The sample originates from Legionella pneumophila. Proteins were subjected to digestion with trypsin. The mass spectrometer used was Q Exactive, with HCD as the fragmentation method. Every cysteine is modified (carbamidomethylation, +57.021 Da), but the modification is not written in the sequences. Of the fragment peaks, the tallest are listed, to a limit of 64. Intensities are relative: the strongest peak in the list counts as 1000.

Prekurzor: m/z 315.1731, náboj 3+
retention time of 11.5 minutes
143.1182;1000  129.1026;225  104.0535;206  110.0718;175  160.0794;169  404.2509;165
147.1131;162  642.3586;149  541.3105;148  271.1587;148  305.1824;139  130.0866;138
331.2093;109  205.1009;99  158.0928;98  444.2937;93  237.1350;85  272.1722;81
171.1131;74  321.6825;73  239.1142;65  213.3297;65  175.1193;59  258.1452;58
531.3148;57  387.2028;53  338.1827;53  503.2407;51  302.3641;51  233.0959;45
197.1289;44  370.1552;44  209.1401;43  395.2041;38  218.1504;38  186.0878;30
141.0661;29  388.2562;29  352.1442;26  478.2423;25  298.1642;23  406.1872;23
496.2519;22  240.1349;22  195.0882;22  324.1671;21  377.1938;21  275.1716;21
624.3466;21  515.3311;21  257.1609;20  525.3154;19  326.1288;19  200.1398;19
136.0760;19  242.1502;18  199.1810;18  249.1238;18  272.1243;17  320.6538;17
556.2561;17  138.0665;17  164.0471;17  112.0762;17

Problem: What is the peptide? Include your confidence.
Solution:
  GIMTHVSAK	near certain, 99%

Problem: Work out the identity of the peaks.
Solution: 143.1182: a(2), 129.1026: y(1)-H2O, 104.0535: imm M, 110.0718: imm H, 404.2509: y(4), 147.1131: y(1), 642.3586: y(6), 541.3105: y(5), 271.1587: y(5)++, 305.1824: y(3), 130.0866: y(1)-NH3, 205.1009: internal MT-CO, 237.1350: internal HV, 171.1131: b(2), 321.6825: y(6)++, 239.1142: internal TH, 258.1452: internal VSA, 387.2028: y(7)++, 338.1827: internal THV, 233.0959: internal MT, 370.1552: internal MTH, 209.1401: internal HV-CO, 395.2041: internal HVSA, 218.1504: y(2), 352.1442: internal MTH-H2O, 240.1349: internal VSA-H2O, 324.1671: internal HVS, 624.3466: y(6)-H2O, 200.1398: y(2)-H2O

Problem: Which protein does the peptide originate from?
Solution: Small ribosomal subunit protein uS8 (rpsH, Q5ZYM9), residues 110 to 118.